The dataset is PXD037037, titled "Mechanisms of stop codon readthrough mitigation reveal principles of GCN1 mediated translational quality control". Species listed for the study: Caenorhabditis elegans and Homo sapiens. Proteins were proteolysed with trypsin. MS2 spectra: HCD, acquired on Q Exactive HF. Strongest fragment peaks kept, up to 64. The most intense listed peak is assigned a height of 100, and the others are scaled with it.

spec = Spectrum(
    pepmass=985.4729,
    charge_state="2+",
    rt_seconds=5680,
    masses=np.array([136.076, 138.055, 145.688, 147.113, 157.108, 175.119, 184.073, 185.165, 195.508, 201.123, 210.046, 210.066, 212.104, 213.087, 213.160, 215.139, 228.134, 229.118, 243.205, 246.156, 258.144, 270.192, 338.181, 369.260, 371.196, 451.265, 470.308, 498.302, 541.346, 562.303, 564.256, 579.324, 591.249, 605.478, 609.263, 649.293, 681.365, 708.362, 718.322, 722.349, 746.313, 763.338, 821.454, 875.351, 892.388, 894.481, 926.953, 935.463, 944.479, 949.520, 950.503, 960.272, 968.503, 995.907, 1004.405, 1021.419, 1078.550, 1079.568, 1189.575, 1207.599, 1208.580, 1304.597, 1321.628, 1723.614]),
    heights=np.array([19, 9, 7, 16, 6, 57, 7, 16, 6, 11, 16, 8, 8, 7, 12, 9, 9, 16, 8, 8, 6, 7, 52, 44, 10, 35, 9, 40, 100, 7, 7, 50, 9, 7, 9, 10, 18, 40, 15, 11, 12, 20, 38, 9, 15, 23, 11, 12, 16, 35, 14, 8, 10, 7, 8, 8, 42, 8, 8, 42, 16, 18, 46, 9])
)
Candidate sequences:
1. VLREC[Trioxidation]NEEQLEQIYR, probability 0.90
Modified residues: trioxidation on C5 | Precursor mass error: +5.1 ppm | Bonds covered: 13 of 14
Assignments: 136.076 imm(Y); 157.108 y1-H2O; 175.119 y1; 185.165 a2; 213.160 b2; 270.192 LR internal; 338.181 y2; 369.260 b3; 451.265 y3; 470.308 a4; 498.302 b4; 562.303 y4-NH3; 579.324 y4; 649.293 b5; 708.362 y5; 746.313 b6-NH3; 763.338 b6; 821.454 y6; 875.351 b7-NH3; 892.388 b7; 949.520 y7; 1004.405 b8-NH3; 1021.419 b8; 1078.550 y8; 1189.575 y9-H2O; 1207.599 y9; 1304.597 y10-NH3; 1321.628 y10